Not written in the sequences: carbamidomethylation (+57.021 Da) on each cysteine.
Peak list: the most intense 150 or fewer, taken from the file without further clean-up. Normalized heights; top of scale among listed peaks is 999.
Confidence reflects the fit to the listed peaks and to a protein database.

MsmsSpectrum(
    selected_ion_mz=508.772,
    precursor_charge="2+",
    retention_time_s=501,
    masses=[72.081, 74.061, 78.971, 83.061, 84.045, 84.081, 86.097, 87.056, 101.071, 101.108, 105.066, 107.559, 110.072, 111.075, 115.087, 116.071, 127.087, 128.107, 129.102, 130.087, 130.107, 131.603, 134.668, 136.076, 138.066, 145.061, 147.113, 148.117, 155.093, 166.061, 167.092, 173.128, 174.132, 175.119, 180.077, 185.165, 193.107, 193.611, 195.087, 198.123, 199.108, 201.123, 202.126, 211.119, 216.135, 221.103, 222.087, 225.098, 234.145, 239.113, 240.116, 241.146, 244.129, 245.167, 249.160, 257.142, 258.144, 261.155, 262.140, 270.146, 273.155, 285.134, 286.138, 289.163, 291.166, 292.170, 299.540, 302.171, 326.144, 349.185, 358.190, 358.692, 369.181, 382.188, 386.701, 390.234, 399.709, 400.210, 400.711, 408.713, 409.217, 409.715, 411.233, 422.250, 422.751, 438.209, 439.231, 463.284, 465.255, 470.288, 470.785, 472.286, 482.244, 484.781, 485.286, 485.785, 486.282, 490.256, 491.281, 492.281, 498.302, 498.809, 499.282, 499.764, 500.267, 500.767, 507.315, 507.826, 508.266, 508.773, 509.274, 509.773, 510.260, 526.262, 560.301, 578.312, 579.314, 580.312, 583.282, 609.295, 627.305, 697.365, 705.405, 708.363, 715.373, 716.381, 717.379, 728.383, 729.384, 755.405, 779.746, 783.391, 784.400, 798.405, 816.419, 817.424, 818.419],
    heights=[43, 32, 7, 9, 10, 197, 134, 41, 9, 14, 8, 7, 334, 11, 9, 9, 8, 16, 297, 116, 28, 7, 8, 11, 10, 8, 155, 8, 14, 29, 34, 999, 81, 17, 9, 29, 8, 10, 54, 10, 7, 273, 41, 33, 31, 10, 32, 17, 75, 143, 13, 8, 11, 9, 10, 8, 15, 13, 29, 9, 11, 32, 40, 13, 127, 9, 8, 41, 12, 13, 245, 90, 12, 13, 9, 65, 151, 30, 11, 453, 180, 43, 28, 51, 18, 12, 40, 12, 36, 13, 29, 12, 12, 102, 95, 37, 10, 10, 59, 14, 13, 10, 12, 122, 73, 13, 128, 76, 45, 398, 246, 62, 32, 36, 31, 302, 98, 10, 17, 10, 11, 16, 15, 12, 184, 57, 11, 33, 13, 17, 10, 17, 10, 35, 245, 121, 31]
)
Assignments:
y(1) +K: 147.113
y(2) +S: 234.145
y(3) +G: 291.166
y(4) +V: 390.234
y(5) +T: 491.281
y(6) +S: 578.312
y(7) +H: 715.373
y(7)²⁺: 358.190
y(8) +T: 816.419
y(8)²⁺: 408.713
y(9)²⁺ +I: 465.255
b(2) +SI: 201.123
b(3) +T: 302.171
b(4) +H: 439.231
b(5) +S: 526.262
b(6) +T: 627.305
b(8) +VG: 783.391
y(1)-H2O: 129.102
y(1)-NH3: 130.087
y(2)-H2O: 216.135
y(3)-H2O: 273.155
y(6)-H2O: 560.301
y(7)-H2O: 697.365
y(7)-H2O²⁺: 349.185
y(8)-H2O: 798.405
y(8)-H2O²⁺: 399.709
b(6)-H2O: 609.295
b(7)-H2O: 708.363
a(2): 173.128
a(4): 411.233
a(8): 755.405
precursor-H2O²⁺: 499.764
precursor²⁺: 508.773
internal-GS: 145.061
internal-TH-CO: 211.119
internal-TH-H2O: 221.103
internal-HS: 225.098
internal-TH: 239.113
internal-VGS: 244.129
internal-TVG: 258.144
internal-THS: 326.144
immonium V: 72.081
immonium T: 74.061
immonium K-NH3: 84.081
immonium L/I: 86.097
immonium K: 101.108
immonium H: 110.072
immonium H iso1: 111.075
y(1)-H2O iso1: 130.107
y(1) iso1: 148.117
a(2) iso1: 174.132
b(2) iso1: 202.126
internal-TH iso1: 240.116
y(3) iso1: 292.170
y(7)²⁺ iso1: 358.692
y(8)-H2O²⁺ iso1: 400.210
y(8)-H2O²⁺ iso2: 400.711
y(8)²⁺ iso1: 409.217
y(8)²⁺ iso2: 409.715
y(5) iso1: 492.281
precursor-H2O²⁺ iso1: 500.267
precursor-H2O²⁺ iso2: 500.767
precursor²⁺ iso1: 509.274
precursor²⁺ iso2: 509.773
y(6) iso1: 579.314
y(6) iso2: 580.312
y(7) iso1: 716.381
y(7) iso2: 717.379
b(8) iso1: 784.400
y(8) iso1: 817.424
Putative peptide: SITHSTVGSK
P(correct): 99%
Also possible: none in contention
Modifications: none; Calculated monoisotopic mass: 1015.5298 Da; Matched intensity: 82%; Bonds covered: 9 of 9; Protein's organism: Homo sapiens; Precursor neutral mass: 1015.529 Da; Order not shown by the fragments: none

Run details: The sample was obtained from Homo sapiens. Allele-specific transcription factor binding at colorectal cancer risk SNPs was mapped by DNA pulldown of nuclear extracts from colorectal cancer cell lines with reference or alternate allele oligonucleotides, followed by quantitative proteomics. The design compares the two alleles of each SNP, with rs1800734 studied in most depth across three cell lines. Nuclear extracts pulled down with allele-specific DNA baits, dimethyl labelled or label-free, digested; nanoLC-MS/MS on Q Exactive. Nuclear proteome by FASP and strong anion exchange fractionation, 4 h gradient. Sample conditions: strain: LoVo. The peptides come from proteins digested with trypsin. How were the ions fragmented? By HCD.